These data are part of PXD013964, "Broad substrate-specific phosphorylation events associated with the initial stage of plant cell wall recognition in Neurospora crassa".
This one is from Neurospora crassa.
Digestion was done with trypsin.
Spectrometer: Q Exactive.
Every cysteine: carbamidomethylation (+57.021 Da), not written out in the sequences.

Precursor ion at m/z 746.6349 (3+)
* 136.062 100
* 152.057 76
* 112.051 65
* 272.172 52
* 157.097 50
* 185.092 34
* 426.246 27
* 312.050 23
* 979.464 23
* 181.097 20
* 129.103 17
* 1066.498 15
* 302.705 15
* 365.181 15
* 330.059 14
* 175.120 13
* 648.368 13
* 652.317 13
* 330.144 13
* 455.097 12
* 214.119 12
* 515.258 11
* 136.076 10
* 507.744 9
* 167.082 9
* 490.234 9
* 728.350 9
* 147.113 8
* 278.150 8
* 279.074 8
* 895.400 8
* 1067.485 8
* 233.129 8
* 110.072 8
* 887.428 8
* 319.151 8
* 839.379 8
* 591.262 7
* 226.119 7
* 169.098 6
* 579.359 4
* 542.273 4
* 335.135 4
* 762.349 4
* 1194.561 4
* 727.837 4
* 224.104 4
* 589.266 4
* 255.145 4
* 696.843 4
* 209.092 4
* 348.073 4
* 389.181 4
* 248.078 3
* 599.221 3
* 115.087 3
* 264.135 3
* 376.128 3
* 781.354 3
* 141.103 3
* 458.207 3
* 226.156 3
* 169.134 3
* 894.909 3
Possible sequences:
1) SPPT[Phospho]PGS[Phospho]PYQSPTEHNEPR - possible, 60%
2) S[Phospho]PPTPGS[Phospho]PYQSPTEHNEPR - possible, 40%
Fragment assignments (first sequence): y2 272.172, a2 157.097, b2 185.092, y8 979.464, y9 1066.498, b4-H3PO4 365.181, y1 175.120, y5 652.317, y4 515.258, imm Y 136.076, b2-H2O 167.082, y8(2+) 490.234, imm H 110.072, y15-H3PO4(2+) 839.379, y13-H3PO4(2+) 762.349, y10 1194.561, y12(2+) 727.837, y10-NH3(2+) 589.266, y2-NH3 255.145, internal-PYQ 389.181, b6-H2O 599.221, b3-H2O 264.135, internal-PPT[Phospho] 376.128, y6 781.354